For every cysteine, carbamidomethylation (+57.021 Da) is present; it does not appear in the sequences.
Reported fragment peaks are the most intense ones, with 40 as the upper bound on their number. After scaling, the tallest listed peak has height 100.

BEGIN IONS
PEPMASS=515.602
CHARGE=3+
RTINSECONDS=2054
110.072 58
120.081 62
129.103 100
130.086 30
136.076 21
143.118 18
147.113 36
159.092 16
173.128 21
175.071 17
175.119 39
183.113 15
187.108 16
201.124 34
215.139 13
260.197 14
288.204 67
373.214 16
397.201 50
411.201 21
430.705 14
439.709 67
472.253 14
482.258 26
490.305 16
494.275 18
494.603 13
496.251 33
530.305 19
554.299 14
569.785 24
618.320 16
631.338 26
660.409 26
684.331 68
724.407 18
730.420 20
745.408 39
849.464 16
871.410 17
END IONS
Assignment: DSLRPDHGLFM(+15.99)IK (99%)
Chemical formula: C68H109N19O20S | Intensity explained: 60% | Measured neutral mass: 1543.784 Da
Interpreted peaks: 147.113: y1; 260.197: y2; 554.299: y4; 724.407: y6; 472.253: b4; 684.331: b6; 411.201: b7^2+; 439.709: b8^2+; 496.251: b9^2+; 569.785: b10^2+; 129.103: y1-H2O; 130.086: y1-NH3; 490.305: y4-CH4SO; 660.409: y6-CH4SO; 430.705: b8-H2O^2+; 175.071: a2; 173.128: int(SL-CO); 183.113: int(SL-H2O); 201.124: int(SL); 110.072: imm(H); 120.081: imm(F)

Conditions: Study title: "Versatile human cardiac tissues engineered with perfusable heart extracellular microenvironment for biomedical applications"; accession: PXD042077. Species: Sus scrofa domesticus. Sample conditions: material: decellularized heart extracellular matrix hydrogel. Enzyme used for proteolysis: trypsin. Precursors were fragmented using HCD; instrument: Q Exactive HF.